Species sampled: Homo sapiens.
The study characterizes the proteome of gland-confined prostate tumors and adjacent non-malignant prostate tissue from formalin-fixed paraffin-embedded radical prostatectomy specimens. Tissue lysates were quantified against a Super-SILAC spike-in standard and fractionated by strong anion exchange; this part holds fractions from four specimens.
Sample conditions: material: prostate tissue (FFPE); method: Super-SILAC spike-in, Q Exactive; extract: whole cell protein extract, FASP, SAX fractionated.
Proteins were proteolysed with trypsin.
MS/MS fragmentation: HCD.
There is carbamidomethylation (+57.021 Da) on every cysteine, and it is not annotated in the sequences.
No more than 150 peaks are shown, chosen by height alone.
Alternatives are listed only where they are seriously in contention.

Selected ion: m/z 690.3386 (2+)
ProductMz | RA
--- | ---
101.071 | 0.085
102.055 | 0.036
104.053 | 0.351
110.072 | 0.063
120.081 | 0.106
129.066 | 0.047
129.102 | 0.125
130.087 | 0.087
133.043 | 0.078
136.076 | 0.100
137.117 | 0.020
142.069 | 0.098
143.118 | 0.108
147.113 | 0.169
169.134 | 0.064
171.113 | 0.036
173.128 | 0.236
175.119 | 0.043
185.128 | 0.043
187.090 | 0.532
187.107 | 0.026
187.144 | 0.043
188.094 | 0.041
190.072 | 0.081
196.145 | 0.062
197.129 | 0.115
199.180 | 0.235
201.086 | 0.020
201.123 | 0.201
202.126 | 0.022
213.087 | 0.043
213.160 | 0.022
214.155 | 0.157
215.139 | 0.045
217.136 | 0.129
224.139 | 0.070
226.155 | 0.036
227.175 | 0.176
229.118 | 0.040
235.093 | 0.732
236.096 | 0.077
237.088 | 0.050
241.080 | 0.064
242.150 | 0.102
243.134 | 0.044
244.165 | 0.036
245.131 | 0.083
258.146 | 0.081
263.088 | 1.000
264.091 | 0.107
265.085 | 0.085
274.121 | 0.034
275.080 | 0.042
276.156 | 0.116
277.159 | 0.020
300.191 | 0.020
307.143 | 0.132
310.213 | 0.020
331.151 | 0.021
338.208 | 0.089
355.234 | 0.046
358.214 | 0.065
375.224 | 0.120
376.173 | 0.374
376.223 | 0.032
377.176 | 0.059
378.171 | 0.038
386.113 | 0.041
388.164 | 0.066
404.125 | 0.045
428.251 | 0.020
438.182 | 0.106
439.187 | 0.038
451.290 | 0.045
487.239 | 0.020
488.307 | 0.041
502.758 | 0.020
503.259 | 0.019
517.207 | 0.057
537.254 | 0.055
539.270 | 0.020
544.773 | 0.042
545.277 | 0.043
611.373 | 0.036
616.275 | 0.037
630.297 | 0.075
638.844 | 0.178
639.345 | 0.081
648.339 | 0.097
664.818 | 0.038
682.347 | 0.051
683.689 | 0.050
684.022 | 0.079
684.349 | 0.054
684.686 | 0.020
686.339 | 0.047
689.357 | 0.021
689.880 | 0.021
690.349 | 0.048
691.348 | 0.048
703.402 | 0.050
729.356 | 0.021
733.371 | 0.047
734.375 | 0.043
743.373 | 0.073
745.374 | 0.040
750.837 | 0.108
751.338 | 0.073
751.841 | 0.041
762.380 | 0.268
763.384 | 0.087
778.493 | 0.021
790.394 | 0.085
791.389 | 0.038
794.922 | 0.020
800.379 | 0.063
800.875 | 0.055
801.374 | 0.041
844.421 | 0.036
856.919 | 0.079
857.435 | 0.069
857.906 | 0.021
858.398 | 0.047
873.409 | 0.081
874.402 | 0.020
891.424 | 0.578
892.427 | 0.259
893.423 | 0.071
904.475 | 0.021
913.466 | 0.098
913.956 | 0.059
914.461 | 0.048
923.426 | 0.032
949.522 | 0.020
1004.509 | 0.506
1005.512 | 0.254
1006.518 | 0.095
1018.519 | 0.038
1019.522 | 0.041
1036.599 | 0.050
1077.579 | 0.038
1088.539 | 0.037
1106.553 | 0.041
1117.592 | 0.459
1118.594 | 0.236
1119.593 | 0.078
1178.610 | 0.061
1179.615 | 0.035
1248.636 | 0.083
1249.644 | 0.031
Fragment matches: y1 (147.113); y2 (276.156); y3 (375.224); y4 (488.307); y5 (648.339); y6 (762.380); y7 (891.424); y8 (1004.509); y8++ (502.758); y9 (1117.592); y10 (1248.636); b2 (263.088); b3 (376.173); y1-H2O (129.102); y1-NH3 (130.087); y2-H2O (258.146); y7-H2O (873.409); a2 (235.093); int. LL-CO (199.180); int. VE-CO (201.123); int. LV (213.160); int. LE-CO (215.139); int. ML-CO (217.136); int. LL (227.175); int. VE (229.118); int. LE (243.134); int. ML (245.131); int. CL (274.121); int. NC (275.080); int. MLL (358.214); int. ENC-H2O (386.113); int. NCL (388.164); int. ENC (404.125); int. LENC (517.207); immonium E (102.055); immonium M (104.053); immonium C(cam) (133.043); int. VE-CO M+1 (202.126); a2 M+1 (236.096); b2 M+1 (264.091); y2 M+1 (277.159); y3 M+1 (376.223); b3 M+1 (377.176); y8++ M+1 (503.259); y6 M+1 (763.384); y7 M+1 (892.427); y7 M+2 (893.423); y8 M+1 (1005.512); y8 M+2 (1006.518); y9 M+1 (1118.594); y9 M+2 (1119.593); y10 M+1 (1249.644)
Match: MMLLENCLVEK 99%
PTMs: only the fixed ones
Molecular formula: C58H102N14O18S3
Bonds covered: 10 of 10
Organism: Homo sapiens
Precursor neutral mass: 1378.663 Da
Residues whose order the peaks leave open: none